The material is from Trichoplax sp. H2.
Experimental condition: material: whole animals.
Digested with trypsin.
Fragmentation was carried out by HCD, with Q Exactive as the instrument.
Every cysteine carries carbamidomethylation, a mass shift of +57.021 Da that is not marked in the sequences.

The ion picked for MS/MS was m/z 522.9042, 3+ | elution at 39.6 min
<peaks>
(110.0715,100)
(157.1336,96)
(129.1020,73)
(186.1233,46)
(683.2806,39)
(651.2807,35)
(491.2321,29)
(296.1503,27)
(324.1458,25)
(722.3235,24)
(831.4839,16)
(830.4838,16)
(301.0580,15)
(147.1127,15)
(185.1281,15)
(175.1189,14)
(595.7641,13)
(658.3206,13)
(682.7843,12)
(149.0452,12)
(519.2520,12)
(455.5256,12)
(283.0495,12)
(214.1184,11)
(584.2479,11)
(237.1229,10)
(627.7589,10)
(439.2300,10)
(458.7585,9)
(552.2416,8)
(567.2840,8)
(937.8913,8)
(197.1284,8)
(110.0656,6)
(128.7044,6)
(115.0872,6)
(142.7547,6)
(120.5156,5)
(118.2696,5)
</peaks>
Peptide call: AIQSSDM(+15.99)NHQYTR - confident
Intensity explained: 41%; Backbone bonds with an ion: 6 of 12; Order taken from the database: A1-I2, S5-H9, Y11-T12
Peak labels:
* 110.0715 = imm H
* 157.1336 = a2
* 683.2806 = y11-17^2+
* 185.1281 = b2
* 175.1189 = y1
* 595.7641 = y10-64^2+
* 682.7843 = y11-18^2+
* 584.2479 = y9^2+
* 627.7589 = y10^2+
* 439.2300 = y3
* 567.2840 = y4